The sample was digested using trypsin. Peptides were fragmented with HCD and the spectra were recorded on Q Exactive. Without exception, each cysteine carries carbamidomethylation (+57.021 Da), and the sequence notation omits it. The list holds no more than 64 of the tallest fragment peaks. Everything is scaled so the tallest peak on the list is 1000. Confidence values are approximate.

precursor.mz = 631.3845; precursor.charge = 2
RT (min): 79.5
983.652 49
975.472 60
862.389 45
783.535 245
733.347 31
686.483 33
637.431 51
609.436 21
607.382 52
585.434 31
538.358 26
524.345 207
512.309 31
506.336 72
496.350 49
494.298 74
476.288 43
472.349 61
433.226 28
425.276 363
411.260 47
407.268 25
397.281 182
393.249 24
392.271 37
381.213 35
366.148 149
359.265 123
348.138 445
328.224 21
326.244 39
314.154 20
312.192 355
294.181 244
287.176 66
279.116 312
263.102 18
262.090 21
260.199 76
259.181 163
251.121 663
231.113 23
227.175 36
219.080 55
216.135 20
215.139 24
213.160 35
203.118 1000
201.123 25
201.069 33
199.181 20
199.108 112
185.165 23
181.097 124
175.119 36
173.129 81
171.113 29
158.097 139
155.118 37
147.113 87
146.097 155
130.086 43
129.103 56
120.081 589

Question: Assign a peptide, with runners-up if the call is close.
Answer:
* FMSIPTLIVLK, very strong

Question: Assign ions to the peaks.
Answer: imm F 120.081; y1-H2O 129.103; y1-NH3 130.086; y1 147.113; a2 251.121; y2 260.199; b2 279.116; internal IPT-H2O 294.181; internal IPT 312.192; internal LIV 326.244; internal TLI 328.224; b3-H2O 348.138; y3 359.265; b3 366.148; y7++ 392.271; internal IPTL 425.276; y4 472.349; internal PTLIV 524.345; y5 585.434; internal PTLIVL 637.431; y6 686.483; y7 783.535; y9 983.652

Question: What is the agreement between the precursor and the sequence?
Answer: Since the calculated m/z is 631.3831, the error works out to +2.3 ppm.